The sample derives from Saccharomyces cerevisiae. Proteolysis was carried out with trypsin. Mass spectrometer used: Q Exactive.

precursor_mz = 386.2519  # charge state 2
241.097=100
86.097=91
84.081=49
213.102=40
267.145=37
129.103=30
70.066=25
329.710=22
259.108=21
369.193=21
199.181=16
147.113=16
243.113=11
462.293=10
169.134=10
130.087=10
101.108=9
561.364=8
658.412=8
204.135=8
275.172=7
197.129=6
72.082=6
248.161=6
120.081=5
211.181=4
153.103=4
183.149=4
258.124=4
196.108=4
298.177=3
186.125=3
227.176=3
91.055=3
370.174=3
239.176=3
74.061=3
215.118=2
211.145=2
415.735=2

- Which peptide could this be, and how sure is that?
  {"LPVTITK": "99%"}

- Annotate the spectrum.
  70.066 immonium P, 72.082 immonium V, 74.061 immonium T, 84.081 immonium K-NH3, 86.097 immonium L/I, 101.108 immonium K, 129.103 y1-H2O, 130.087 y1-NH3, 147.113 y1, 183.149 a2, 211.145 b2, 248.161 y2, 298.177 int PVT, 329.710 y6 2+, 462.293 y4, 561.364 y5, 658.412 y6